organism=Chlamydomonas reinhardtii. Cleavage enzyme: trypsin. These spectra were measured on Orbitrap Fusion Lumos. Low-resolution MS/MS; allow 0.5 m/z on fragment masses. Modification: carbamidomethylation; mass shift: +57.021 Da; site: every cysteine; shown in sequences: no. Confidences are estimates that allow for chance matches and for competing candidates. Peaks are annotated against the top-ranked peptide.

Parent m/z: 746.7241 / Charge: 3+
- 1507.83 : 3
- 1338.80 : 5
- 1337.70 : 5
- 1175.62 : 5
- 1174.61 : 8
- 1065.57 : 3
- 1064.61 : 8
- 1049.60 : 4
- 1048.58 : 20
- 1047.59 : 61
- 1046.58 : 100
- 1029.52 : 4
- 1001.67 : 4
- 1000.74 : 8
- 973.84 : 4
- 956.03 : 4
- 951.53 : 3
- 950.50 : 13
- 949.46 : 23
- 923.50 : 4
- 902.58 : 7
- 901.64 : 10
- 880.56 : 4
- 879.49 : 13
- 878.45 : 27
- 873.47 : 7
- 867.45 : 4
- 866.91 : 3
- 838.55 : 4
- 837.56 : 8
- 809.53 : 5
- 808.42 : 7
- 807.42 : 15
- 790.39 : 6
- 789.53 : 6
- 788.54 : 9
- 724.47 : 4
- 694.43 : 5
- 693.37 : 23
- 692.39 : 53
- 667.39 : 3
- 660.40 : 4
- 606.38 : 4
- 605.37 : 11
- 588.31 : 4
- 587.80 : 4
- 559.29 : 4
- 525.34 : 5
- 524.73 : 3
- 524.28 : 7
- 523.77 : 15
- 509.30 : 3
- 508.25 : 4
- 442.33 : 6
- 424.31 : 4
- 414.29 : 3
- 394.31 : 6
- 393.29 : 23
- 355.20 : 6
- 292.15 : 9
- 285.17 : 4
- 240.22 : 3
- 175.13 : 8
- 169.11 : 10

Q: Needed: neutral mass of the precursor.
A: Neutral mass = 3 × (m/z − 1.00728) = 2237.150 Da.

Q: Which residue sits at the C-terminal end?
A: R (arginine).

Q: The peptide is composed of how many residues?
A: Residues: 21.

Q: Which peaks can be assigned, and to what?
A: y1 +R at 175.13; y3 +FA at 393.29; y4 +D at 508.25; y5 +P at 605.37; y6 +S at 692.39; y7 +D at 807.42; y8 +A at 878.45; y9 +A at 949.46; y10 +P at 1046.58; y10^2 at 523.77; y11 +K at 1174.61; y12 +Y at 1337.70; y14 +GL at 1507.83; b4 at 442.33; b6 +M[+15.9949]A at 660.40; b8 +AG at 788.54; b9 +L at 901.64; b10 +Y at 1064.61; b18^2 at 923.50; y10-17 at 1029.52; b4-18 at 424.31; y3 isotope at 394.31; y5 isotope at 606.38; y6 isotope at 693.37; b8 isotope at 789.53; y7 isotope at 808.42; y8 isotope at 879.49; b9 isotope at 902.58; y9 isotope at 950.50; y10 isotope at 1047.59; b10 isotope at 1065.57; y11 isotope at 1175.62; y12 isotope at 1338.80

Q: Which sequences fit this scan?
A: KTVLM[+15.9949]AAGLYKPAADSPDFAR (0.99)

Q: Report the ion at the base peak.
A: For m/z 1046.58, the assignment is y10: the last 10 residues (PAADSPDFAR), charge 1+.

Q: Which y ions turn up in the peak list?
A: y1, y3, y4, y5, y6, y7, y8, y9, y10, y11, y12 and y14.

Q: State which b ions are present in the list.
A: b4, b6, b8, b9, b10 and b18.